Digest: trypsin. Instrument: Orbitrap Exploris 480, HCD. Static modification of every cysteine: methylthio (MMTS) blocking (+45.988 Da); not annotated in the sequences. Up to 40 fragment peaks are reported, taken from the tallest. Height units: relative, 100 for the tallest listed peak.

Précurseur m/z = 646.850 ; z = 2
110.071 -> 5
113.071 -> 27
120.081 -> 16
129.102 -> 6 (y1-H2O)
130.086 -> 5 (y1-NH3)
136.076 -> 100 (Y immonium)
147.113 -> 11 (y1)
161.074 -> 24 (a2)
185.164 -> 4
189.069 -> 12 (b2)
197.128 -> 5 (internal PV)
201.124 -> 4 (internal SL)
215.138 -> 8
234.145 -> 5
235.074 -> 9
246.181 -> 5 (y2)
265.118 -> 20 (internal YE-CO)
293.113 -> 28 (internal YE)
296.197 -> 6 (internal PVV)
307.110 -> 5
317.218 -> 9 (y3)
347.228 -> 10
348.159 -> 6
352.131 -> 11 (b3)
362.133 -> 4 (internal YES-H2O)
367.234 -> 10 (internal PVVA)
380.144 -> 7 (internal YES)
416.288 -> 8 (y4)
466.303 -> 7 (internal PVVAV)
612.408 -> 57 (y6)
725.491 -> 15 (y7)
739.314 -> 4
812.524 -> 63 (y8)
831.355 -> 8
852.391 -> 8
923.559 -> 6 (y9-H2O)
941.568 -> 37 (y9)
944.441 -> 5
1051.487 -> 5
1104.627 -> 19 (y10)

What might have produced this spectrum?
GMYESLPVVAVK
Match confidence: 0.99